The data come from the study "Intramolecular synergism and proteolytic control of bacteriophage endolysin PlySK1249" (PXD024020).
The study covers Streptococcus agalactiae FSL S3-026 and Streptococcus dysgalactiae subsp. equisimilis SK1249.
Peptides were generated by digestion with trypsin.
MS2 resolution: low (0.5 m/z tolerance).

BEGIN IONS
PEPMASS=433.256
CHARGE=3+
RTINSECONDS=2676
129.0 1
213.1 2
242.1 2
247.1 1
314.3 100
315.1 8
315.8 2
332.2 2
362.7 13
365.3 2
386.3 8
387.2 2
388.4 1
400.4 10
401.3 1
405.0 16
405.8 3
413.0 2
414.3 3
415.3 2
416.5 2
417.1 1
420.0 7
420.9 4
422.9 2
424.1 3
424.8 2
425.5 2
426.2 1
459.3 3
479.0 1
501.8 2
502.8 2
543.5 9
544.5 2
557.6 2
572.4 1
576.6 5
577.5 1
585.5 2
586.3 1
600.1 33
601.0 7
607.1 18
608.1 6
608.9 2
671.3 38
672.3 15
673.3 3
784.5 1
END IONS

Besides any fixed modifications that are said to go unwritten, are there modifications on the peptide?
Negative.

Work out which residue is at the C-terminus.
Lysine, K.

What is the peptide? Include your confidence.
QGEKPSVIAQIK (confident)

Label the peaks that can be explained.
314.3	b6++
459.3	y4
671.3	y6
672.3	y6 M+1

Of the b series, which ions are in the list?
b6.

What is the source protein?
MobA/MobL family protein (A0A0K0TPW8, Streptococcus agalactiae), residues 510 to 521 (not unique: other genes encoding it, 2).

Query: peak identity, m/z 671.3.
Peak at m/z 671.3, assigned y6: the last 6 residues (VIAQIK), charge 1+.